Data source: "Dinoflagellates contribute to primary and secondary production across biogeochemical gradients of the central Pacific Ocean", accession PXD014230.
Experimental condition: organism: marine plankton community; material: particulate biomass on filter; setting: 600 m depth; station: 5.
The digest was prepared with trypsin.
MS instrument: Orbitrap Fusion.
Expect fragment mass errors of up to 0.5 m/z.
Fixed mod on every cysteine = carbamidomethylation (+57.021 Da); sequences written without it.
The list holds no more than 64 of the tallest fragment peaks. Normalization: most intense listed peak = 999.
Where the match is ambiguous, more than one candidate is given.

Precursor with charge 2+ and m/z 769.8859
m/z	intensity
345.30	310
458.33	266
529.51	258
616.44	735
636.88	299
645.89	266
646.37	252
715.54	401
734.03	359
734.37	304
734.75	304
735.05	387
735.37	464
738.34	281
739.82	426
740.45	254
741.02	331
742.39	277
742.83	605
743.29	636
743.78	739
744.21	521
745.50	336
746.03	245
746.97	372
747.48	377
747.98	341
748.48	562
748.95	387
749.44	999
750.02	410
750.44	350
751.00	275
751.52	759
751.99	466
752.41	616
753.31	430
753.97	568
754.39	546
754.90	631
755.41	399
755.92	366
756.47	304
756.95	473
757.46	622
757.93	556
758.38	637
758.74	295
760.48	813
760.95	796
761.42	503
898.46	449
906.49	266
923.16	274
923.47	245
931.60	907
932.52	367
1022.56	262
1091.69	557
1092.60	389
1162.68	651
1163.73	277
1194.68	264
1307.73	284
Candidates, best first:
- FTQACSEVSALLGR, probability 0.99
Modified residues: only the fixed ones; Calculated monoisotopic mass: 1537.7559 Da; Error: +0.9 ppm; Bond coverage: 10 of 13; Observed mass: 1537.757 Da
What each peak is: y9 at 931.60; precursor-H2O 2+ at 760.95; y6 at 616.44; y11 at 1162.68; y10 at 1091.69; y7 at 715.54; y10 13C at 1092.60; y9 13C at 932.52; y3 at 345.30; y12-H2O 2+ at 636.88; b12 at 1307.73; y11 13C at 1163.73; b8-NH3 at 906.49; y4 at 458.33; y12 2+ at 645.89; b11 at 1194.68; y5 at 529.51; b8 at 923.47